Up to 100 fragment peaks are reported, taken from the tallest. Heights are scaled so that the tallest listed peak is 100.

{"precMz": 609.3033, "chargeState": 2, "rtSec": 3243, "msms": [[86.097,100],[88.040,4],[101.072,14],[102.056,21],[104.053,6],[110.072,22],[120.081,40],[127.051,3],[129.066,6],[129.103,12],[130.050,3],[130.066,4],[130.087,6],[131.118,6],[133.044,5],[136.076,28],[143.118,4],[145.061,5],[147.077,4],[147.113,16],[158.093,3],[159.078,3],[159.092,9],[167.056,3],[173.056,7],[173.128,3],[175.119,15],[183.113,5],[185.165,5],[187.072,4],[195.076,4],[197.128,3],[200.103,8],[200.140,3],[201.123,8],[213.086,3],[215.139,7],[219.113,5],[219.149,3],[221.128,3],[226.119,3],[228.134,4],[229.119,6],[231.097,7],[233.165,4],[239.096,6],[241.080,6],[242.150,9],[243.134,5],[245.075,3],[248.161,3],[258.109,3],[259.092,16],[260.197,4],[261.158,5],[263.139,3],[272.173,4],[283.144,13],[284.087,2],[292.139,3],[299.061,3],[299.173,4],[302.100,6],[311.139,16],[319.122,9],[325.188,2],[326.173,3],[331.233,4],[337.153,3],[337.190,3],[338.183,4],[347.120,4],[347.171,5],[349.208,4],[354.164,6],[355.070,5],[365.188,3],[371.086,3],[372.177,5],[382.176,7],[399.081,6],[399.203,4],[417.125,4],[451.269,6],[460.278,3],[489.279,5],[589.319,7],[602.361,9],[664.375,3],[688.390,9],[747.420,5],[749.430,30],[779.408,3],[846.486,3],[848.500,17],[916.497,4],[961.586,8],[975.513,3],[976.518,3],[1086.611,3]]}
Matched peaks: y(1) at 147.113 | y(2) at 260.197 | y(3) at 331.233 | y(4) at 460.278 | y(5) at 589.319 | y(6) at 688.390 | y(8) at 916.497 | b(2) at 173.056 | b(3) at 302.100 | b(4) at 417.125 | y(1)-H2O at 129.103 | y(1)-NH3 at 130.087 | b(3)-H2O at 284.087 | a(1) at 88.040 | a(2) at 145.061 | Imm-L/I at 86.097 | Imm-E at 102.056
Proposed peptides: {"DGEDLVEEALK": "90%"}
Precursor error: +8.0 ppm | Cleavages seen: 9 of 10

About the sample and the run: Proteins were subjected to digestion with trypsin. Tandem mass spectra were obtained by HCD.